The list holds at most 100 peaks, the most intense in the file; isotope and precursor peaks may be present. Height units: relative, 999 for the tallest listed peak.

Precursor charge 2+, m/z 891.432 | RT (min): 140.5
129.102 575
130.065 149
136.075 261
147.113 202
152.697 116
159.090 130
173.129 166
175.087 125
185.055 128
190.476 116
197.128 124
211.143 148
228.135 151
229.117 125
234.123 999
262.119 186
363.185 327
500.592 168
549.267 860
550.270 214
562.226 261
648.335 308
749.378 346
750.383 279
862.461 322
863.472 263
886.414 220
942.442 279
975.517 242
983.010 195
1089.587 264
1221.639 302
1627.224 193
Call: NFDNAMNLITVWSEK (confidence 0.99)
Modified residues: none; Calculated mass: 1780.8454 Da; Cleavages seen: 9 of 14; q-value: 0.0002; Protein: FGD4 (MEDL_8697, A0A8S3QAB0); Position in protein: 665-679; Residues the ladder does not order: N1-F2, D3-A5, N7-L8, S13-E14
Marked peaks: 147.11 -> y1, 363.19 -> y3, 549.27 -> y4, 648.34 -> y5, 749.38 -> y6, 862.46 -> y7, 1089.59 -> y9, 262.12 -> b2, 562.23 -> b5, 129.10 -> y1-H2O, 234.12 -> a2, 228.14 -> int NL, 159.09 -> imm(W), 550.27 -> y4+i, 750.38 -> y6+i

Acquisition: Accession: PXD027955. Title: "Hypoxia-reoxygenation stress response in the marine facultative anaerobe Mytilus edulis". Organism of origin: Mytilus edulis. Sample details: material: digestive gland mitochondria; extract: phosphoprotein enrichment; treatment: hypoxia-reoxygenation (10 min anoxia, 15 min reoxygenation). The digestion used trypsin. The instrument used was Q Exactive.